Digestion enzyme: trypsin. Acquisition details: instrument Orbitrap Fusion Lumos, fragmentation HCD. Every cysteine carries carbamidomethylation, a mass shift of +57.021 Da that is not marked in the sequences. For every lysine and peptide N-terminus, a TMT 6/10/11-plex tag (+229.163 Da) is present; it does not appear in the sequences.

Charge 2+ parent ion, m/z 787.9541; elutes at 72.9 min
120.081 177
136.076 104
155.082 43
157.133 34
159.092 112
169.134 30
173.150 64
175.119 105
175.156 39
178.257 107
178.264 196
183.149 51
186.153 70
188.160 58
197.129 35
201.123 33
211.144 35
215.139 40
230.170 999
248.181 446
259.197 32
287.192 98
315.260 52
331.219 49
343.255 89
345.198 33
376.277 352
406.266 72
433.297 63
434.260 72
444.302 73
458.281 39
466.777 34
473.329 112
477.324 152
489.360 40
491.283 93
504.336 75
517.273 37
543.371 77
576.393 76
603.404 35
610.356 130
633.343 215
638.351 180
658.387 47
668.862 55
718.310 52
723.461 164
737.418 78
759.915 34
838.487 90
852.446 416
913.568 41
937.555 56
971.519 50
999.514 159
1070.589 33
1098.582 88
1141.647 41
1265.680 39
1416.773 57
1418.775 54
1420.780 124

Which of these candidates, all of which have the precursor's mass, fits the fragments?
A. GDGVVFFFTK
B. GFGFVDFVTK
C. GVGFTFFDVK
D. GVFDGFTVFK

Result: B, GFGFVDFVTK. b and y ions matched to peaks: 4 for A, 15 for B, 2 for C and 4 for D.

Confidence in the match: secure, 99%
Peak annotations:
m/z 120.081: Imm-F
m/z 230.170: cleaved tag
m/z 259.197: a1
m/z 287.192: b1
m/z 376.277: y1
m/z 406.266: a2
m/z 434.260: b2
m/z 477.324: y2
m/z 491.283: b3
m/z 576.393: y3
m/z 610.356: a4
m/z 638.351: b4
m/z 723.461: y4
m/z 737.418: b5
m/z 838.487: y5
m/z 852.446: b6
m/z 937.555: y6
m/z 971.519: a7
m/z 999.514: b7
m/z 1070.589: a8
m/z 1098.582: b8
m/z 1141.647: y8